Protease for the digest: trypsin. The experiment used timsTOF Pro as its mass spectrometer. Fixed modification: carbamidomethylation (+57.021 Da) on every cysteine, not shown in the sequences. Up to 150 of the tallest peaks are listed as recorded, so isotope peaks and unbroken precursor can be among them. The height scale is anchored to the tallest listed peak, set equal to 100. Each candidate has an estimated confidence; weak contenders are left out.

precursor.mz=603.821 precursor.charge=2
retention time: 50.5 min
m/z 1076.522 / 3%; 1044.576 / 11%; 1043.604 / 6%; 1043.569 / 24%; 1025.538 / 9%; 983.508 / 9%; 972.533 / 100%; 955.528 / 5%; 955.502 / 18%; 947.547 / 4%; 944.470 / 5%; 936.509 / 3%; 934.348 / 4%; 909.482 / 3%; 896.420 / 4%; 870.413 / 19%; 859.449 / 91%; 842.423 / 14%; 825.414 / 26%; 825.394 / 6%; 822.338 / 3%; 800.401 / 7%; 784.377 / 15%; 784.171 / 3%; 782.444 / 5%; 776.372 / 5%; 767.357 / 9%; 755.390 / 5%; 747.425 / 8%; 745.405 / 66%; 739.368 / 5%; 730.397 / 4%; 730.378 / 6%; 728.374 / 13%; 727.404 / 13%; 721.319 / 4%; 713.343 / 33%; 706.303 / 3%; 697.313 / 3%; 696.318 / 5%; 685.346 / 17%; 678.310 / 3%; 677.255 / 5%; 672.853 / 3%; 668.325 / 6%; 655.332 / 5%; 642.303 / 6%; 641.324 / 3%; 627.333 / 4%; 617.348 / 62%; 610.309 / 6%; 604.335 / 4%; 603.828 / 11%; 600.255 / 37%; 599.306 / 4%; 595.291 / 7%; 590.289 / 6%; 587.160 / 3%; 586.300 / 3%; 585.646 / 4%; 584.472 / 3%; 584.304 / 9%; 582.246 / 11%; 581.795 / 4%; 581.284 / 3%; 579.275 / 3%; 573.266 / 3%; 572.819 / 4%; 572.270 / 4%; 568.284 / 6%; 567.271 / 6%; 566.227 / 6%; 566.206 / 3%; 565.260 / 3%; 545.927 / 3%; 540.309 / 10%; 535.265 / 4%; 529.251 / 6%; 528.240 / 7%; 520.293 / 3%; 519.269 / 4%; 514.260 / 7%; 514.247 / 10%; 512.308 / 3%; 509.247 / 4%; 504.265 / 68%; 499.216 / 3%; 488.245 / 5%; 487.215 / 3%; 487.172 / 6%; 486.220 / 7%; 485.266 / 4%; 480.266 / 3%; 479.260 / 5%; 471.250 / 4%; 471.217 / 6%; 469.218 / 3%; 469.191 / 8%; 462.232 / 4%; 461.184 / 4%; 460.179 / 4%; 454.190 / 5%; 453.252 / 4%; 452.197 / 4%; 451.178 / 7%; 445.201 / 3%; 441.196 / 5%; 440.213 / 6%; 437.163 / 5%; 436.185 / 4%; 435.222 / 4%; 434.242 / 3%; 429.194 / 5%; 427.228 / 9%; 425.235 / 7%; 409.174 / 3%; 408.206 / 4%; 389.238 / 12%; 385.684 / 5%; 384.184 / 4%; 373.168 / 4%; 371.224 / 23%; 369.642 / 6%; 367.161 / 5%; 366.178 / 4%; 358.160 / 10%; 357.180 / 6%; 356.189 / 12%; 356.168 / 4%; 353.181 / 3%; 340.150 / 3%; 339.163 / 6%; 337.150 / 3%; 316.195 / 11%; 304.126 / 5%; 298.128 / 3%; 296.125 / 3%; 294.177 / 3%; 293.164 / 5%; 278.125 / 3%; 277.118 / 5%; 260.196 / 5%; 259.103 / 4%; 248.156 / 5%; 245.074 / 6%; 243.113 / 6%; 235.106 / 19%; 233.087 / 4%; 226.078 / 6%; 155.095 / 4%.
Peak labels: 260.196 = y(2) +IK, 389.238 = y(3) +E, 504.265 = y(4) +D, 617.348 = y(5) +I, 745.405 = y(6) +Q, 859.449 = y(7) +N, 972.533 = y(8) +L, 1043.569 = y(9) +A, 235.106 = b(2) +YA, 462.232 = b(4) +LN, 590.289 = b(5) +Q, 371.224 = y(3)-H2O, 728.374 = y(6)-NH3, 842.423 = y(7)-NH3, 955.502 = y(8)-NH3, 573.266 = b(5)-NH3, 245.074 = DE internal, 340.150 = IDE-H2O internal, 356.189 = LNQ internal, 358.160 = IDE internal, 427.228 = ALNQ internal, 471.217 = NQID internal, 486.220 = QIDE internal, 1044.576 = y(9) 13C
Candidate peptides: {"YALNQIDEIK": "99%"}
Modifications: none
Formula: C54H87N13O18
Intensity explained: 44%
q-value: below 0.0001
Precursor neutral mass: 1205.627 Da
Stretches of unproven order: I9-K10